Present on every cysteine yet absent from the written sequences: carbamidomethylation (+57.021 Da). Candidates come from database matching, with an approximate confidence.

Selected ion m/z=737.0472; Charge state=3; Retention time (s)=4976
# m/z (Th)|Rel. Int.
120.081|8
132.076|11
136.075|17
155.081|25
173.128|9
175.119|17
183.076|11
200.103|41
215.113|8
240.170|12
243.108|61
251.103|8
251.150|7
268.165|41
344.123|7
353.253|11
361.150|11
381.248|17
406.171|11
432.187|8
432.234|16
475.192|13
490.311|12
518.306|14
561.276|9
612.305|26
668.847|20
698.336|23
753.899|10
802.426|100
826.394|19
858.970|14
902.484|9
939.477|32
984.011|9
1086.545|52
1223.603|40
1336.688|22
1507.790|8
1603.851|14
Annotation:
- 802.43: y13^2+
- 243.11: b2
- 1086.55: y8
- 268.17: internal LPG
- 1223.60: y9
- 939.48: y7
- 612.31: y9^2+
- 155.08: internal PG
- 698.34: y5
- 1336.69: y10
- 668.85: y10^2+
- 826.39: y6
- 381.25: internal LPGI
- 136.08: immonium Y
- 175.12: y1
- 432.23: y3
- 1603.85: y13
- 858.97: y14^2+
- 518.31: internal PGILH
- 475.19: b4-18
- 406.17: b3
- 753.90: y12^2+
- 984.01: y16^2+
- 902.48: y15^2+
- 561.28: y4
- 215.11: a2
- 120.08: immonium F
- 251.10: internal YS
- 251.15: internal LH
Match: (carb)-AQYSLPGILHFLQHEWAR
Estimated confidence: 0.99
Elemental formula: C103H149N29O26 | Calculated mass: 2208.1229 Da | Bonds covered: 14 of 17 | Taxon: Homo sapiens | Observed mass: 2208.120 Da | Order taken from the database: A1-Q2, G7-I8, W16-A17

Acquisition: Sample species: Homo sapiens. Sample conditions: clinical group: histologically normal; time: adult; material: monocytes; extract: basic reversed-phase peptide fractionation; method: basic reversed-phase fractionation, LTQ Orbitrap Elite; fraction: 06. The proteins were cleaved with trypsin. Fragmentation used: HCD.